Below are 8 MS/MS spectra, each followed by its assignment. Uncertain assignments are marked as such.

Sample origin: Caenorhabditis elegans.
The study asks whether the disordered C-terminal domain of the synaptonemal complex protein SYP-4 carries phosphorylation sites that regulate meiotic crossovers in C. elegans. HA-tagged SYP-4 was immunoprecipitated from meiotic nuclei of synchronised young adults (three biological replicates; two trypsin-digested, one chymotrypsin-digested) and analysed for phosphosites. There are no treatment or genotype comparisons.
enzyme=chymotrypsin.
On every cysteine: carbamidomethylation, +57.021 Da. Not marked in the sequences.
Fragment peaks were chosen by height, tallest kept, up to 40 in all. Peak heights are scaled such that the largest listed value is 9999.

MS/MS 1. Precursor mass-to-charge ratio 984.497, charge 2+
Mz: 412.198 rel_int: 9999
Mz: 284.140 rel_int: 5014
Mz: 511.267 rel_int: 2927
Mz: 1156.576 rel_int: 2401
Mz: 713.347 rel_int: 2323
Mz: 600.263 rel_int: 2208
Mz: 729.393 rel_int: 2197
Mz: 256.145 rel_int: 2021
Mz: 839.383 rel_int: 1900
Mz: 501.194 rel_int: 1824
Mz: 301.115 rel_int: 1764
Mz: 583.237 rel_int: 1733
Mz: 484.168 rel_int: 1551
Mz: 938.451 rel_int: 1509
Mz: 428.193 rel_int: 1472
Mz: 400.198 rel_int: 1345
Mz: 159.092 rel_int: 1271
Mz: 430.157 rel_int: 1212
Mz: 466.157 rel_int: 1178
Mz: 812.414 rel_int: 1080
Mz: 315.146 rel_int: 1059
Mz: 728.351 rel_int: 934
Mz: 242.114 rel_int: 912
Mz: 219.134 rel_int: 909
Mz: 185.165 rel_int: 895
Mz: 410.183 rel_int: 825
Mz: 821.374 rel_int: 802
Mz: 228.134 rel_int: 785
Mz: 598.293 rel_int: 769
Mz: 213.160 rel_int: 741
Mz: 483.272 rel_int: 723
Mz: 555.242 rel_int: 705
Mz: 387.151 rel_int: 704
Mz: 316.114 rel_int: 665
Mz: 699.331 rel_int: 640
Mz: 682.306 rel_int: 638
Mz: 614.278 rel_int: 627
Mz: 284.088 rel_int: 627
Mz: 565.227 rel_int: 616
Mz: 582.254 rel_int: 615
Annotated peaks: [(159.092, "imm(W)"), (185.165, "a2"), (213.160, "b2"), (219.134, "y2"), (713.347, "b7"), (729.393, "y6"), (812.414, "b8"), (1156.576, "y10")]
Best match: IVNGEEAVPGSWPWQVSL
Match probability: 90%
Mods: none; Protein's organism: Bos taurus; Termini: one end was not made by the enzyme

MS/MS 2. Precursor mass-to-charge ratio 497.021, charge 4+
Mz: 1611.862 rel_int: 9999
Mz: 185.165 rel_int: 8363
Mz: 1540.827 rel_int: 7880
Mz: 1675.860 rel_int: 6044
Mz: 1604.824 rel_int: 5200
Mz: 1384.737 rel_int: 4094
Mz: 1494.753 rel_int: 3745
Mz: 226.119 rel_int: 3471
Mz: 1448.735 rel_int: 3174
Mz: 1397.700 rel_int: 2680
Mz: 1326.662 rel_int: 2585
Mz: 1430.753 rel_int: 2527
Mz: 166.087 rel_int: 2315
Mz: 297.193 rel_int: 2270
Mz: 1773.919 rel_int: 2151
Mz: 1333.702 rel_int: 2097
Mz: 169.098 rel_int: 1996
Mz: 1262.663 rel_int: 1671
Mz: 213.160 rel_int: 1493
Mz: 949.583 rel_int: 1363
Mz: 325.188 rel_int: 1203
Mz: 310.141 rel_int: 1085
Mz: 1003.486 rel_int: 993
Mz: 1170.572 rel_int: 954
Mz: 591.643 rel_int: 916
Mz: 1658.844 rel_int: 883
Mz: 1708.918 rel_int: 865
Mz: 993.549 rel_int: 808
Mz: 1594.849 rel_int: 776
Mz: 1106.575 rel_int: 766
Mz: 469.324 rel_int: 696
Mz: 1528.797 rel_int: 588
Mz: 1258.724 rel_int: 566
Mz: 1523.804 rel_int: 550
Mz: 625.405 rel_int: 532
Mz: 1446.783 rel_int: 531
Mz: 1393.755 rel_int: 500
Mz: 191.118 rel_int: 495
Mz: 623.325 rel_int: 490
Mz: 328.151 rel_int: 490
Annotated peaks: [(166.087, "y1"), (185.165, "a2"), (213.160, "b2"), (226.119, "PAG internal"), (325.188, "PAGV internal"), (591.643, "y16^3"), (1003.486, "y9-64"), (1384.737, "y12-64"), (1448.735, "y12"), (1540.827, "y14-64"), (1604.824, "y14"), (1611.862, "y15-64"), (1658.844, "y15-17"), (1675.860, "y15"), (1708.918, "y16-64")]
Best match: VIPAGVPRKPGM(+15.99)TRDDLF
Match probability: 90%
Mods: oxidation on M12; Protein's organism: Caenorhabditis elegans; Termini: one end was not made by the enzyme

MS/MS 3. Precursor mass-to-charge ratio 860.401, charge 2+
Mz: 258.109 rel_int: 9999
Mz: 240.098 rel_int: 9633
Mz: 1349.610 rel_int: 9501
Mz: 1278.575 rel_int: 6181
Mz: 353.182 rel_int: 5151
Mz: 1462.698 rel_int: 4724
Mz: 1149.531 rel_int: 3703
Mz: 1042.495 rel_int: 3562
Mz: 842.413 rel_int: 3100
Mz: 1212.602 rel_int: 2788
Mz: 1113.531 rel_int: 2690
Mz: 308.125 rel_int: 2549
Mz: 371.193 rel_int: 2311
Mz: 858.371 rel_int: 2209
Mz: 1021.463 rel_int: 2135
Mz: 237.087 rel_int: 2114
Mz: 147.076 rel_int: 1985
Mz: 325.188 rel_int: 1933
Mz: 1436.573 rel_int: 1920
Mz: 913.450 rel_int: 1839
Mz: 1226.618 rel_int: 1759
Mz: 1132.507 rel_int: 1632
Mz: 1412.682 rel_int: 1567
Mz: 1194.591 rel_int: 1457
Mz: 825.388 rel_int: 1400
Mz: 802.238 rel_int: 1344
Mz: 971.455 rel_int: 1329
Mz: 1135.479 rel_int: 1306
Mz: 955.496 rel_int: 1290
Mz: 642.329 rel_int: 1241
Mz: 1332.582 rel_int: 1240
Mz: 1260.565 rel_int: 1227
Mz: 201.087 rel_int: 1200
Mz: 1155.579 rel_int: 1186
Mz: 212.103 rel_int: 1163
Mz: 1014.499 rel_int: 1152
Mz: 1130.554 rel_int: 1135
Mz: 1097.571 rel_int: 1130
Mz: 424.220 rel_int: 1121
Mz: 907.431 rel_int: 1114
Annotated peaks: [(201.087, "AE internal"), (237.087, "y1"), (240.098, "b2-18"), (258.109, "b2"), (308.125, "y2"), (353.182, "b3-18"), (371.193, "b3"), (424.220, "b4-18"), (907.431, "y7"), (1021.463, "y8"), (1097.571, "b9"), (1132.507, "y9-17"), (1149.531, "y9"), (1194.591, "b10-18"), (1212.602, "b10"), (1260.565, "y10-18"), (1278.575, "y10"), (1332.582, "y11-17"), (1349.610, "y11"), (1412.682, "b12"), (1462.698, "y12")]
Best match: EQLAEQNRKDAEAW(+31.99)
Match probability: 90%
Mods: dioxidation on W14; Protein's organism: Homo sapiens

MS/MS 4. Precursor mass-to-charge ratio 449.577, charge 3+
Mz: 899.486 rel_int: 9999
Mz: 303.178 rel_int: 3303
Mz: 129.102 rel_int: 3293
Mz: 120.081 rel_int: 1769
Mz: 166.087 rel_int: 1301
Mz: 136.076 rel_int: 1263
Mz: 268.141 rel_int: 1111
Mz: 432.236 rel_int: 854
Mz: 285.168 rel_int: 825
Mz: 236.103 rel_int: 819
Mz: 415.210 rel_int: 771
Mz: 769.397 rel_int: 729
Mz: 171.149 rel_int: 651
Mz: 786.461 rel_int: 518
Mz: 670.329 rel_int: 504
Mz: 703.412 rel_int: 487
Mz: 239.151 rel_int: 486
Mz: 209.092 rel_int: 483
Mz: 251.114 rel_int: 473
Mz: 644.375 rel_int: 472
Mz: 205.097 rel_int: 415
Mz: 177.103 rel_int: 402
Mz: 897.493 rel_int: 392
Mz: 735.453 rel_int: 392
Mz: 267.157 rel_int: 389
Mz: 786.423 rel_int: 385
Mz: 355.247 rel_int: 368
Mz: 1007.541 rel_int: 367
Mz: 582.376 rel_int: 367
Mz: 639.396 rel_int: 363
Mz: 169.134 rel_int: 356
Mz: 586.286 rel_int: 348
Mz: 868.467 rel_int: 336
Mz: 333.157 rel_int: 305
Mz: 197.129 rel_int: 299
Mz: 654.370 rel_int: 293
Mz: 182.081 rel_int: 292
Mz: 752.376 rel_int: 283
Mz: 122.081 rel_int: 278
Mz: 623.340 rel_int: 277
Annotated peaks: [(120.081, "imm(F)"), (166.087, "y1"), (171.149, "a2"), (205.097, "y2-18"), (333.157, "y3-18"), (355.247, "b3"), (582.376, "b6"), (639.396, "b7"), (868.467, "b9")]
Best match: VVRIGGGNDKQGF
Match probability: 90%
Mods: none; Protein's organism: Caenorhabditis elegans

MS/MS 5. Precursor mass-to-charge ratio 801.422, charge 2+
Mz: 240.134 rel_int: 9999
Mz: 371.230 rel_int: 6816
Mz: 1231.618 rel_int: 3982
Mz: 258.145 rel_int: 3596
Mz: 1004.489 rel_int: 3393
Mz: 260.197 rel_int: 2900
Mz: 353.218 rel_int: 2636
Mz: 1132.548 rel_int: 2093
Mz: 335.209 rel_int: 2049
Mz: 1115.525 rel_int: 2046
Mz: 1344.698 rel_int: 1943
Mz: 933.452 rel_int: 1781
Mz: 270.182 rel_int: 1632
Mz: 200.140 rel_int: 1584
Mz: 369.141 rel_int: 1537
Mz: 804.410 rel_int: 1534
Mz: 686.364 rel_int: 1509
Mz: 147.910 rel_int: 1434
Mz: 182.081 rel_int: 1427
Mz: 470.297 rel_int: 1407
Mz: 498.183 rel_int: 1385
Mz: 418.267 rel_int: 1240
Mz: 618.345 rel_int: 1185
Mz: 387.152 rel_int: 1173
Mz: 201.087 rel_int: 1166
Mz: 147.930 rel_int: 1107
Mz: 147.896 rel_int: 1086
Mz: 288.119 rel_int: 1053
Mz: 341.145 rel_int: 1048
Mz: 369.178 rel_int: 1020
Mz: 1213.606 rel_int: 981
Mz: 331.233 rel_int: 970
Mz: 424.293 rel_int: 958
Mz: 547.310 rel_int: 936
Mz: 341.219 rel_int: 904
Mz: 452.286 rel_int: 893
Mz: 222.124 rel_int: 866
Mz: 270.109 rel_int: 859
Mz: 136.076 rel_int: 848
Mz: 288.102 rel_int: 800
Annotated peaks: [(200.140, "AK internal"), (201.087, "AE internal"), (240.134, "b2-18"), (258.145, "b2"), (260.197, "y2"), (270.109, "AES-18 internal"), (288.119, "AES internal"), (331.233, "y3"), (341.219, "IVQ internal"), (353.218, "b3-18"), (371.230, "b3"), (387.152, "AEGE internal"), (418.267, "y4"), (452.286, "b4-18"), (470.297, "b4"), (547.310, "y5"), (618.345, "y6"), (804.410, "y8"), (933.452, "y9"), (1004.489, "y10"), (1115.525, "y11-17"), (1132.548, "y11"), (1213.606, "y12-18"), (1231.618, "y12"), (1344.698, "y13")]
Best match: EKIVQAEGEAESAKL
Match probability: 99%
Mods: none; Protein's organism: Caenorhabditis elegans; Termini: one end was not made by the enzyme

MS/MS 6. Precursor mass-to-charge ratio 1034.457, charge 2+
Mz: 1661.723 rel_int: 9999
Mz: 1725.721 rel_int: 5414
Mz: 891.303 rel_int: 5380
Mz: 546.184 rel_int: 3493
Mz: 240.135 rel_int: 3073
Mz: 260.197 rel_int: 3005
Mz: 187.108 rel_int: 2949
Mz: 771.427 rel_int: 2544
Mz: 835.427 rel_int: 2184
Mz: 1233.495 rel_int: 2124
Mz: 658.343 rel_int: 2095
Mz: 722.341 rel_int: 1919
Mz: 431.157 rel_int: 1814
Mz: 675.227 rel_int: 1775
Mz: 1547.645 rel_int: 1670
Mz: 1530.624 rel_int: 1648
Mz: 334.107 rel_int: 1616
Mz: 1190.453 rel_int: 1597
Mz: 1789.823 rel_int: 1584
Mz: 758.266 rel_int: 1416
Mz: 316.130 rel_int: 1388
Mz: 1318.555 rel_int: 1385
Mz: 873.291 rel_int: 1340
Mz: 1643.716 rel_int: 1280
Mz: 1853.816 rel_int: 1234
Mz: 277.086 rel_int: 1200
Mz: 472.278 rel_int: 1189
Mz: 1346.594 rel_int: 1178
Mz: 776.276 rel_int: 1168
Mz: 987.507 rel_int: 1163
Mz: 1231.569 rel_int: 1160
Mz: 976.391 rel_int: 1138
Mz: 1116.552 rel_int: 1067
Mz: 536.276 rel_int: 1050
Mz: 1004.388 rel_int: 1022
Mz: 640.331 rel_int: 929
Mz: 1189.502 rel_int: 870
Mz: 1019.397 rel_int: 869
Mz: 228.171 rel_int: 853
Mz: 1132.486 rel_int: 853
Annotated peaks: [(187.108, "a2"), (260.197, "y2"), (334.107, "GEM(+15.99) internal"), (431.157, "PW(+31.99)D internal"), (472.278, "y4-64"), (536.276, "y4"), (546.184, "PW(+31.99)DD internal"), (658.343, "y6-64"), (675.227, "PW(+31.99)DDE internal"), (722.341, "y6"), (771.427, "y7-64"), (776.276, "PW(+31.99)DDET internal"), (835.427, "y7"), (987.507, "y9-64"), (1116.552, "y10-64"), (1231.569, "y11-64"), (1233.495, "b10"), (1346.594, "y12-64"), (1661.723, "y14-64"), (1725.721, "y14"), (1789.823, "y15-64"), (1853.816, "y15")]
Best match: DVKPW(+31.99)DDETDLGEM(+15.99)EKL
Match probability: 35%

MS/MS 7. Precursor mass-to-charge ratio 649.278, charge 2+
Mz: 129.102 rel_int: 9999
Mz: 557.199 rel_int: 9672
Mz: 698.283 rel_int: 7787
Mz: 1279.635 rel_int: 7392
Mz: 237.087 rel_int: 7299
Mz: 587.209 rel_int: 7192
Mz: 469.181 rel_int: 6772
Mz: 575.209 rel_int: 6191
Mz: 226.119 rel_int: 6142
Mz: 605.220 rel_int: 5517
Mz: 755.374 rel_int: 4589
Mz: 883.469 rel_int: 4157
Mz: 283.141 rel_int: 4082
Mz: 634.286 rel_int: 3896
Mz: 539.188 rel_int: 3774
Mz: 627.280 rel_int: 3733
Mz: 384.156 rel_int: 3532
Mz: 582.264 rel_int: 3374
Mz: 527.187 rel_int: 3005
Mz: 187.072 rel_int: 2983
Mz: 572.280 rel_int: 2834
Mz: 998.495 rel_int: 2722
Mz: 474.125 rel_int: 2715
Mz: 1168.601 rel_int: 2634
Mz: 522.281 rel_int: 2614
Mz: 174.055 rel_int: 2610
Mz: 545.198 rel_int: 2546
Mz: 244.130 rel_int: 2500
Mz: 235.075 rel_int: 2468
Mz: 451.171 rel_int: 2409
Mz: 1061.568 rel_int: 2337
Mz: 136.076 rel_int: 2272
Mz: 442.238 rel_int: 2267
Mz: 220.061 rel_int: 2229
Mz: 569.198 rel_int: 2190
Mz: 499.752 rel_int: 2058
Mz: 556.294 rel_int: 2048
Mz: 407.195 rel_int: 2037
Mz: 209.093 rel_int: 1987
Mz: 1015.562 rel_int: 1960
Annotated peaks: [(136.076, "imm(Y)"), (469.181, "b8-18"), (527.187, "y4-17"), (582.264, "b9-18"), (634.286, "y6-64"), (698.283, "y6")]
Best match: SGGGGGGGIPGQSM(+15.99)Y
Match probability: 60%

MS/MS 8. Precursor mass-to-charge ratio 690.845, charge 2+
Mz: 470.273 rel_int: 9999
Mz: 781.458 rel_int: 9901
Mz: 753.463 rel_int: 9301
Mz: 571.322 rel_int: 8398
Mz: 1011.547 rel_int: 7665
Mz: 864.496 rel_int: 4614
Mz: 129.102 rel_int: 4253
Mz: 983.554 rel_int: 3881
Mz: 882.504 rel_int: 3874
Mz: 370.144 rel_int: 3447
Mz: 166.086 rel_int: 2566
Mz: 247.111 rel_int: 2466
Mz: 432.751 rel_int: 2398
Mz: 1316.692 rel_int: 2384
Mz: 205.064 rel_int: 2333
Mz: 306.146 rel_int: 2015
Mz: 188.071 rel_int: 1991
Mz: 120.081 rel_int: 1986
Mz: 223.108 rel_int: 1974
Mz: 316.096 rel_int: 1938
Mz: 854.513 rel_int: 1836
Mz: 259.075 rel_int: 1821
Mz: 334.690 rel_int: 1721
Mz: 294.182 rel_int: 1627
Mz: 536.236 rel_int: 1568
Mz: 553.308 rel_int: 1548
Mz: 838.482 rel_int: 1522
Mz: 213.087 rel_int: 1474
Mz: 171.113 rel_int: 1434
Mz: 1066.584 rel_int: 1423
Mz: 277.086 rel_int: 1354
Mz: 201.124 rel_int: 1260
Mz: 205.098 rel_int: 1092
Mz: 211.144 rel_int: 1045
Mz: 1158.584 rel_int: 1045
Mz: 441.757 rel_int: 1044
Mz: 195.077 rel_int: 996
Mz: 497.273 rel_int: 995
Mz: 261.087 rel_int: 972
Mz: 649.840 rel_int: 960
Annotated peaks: [(120.081, "imm(F)"), (166.086, "y1"), (205.064, "M(+15.99)G internal"), (205.098, "y2-18"), (211.144, "PI internal"), (223.108, "y2"), (259.075, "EM(+15.99)-18 internal"), (277.086, "EM(+15.99) internal"), (306.146, "y3-64"), (334.690, "b6^2"), (370.144, "y3"), (432.751, "b8-18^2"), (441.757, "b8^2"), (470.273, "b4"), (497.273, "b9-18^2"), (536.236, "y5-64"), (553.308, "b5-18"), (571.322, "b5"), (753.463, "a7"), (781.458, "b7"), (854.513, "a8"), (864.496, "b8-18"), (882.504, "b8"), (983.554, "a9"), (1011.547, "b9"), (1158.584, "b10")]
Best match: RVVDTPITEM(+15.99)GF
Match probability: 99%
Mods: oxidation on M10; Protein's organism: Caenorhabditis elegans; Termini: one end was not made by the enzyme